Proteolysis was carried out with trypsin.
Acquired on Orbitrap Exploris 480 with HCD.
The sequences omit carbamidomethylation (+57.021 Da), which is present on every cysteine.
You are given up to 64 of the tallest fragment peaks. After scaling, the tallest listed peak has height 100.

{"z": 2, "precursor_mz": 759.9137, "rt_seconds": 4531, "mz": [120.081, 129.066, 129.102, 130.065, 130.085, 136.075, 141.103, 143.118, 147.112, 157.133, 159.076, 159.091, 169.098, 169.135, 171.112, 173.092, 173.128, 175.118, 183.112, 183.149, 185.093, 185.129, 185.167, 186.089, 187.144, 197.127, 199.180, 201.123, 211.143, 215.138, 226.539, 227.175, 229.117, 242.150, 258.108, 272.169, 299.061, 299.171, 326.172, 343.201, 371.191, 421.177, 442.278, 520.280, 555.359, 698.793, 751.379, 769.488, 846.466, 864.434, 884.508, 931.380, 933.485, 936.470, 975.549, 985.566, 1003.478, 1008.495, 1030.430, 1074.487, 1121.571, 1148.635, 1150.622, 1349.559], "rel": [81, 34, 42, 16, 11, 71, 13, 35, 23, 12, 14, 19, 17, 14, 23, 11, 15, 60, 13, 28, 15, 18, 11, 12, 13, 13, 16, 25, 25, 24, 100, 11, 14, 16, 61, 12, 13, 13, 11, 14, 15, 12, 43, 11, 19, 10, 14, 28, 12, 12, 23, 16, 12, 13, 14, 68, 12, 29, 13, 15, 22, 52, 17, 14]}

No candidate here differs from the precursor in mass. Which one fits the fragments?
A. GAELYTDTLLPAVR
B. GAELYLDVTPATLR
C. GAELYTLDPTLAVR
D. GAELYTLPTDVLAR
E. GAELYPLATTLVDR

A, which is GAELYTDTLLPAVR. Matched b and y ions stand at 10 for A, 6 for B, 7 for C, 7 for D and 6 for E.

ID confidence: 0.99
Interpreted peaks: imm. Y at 136.075; y9 at 985.566; b3 at 258.108; y1 at 175.118; y10 at 1148.635; y4 at 442.278; b2 at 129.066; y7 at 769.488; y8 at 884.508; y5 at 555.359; b4 at 371.191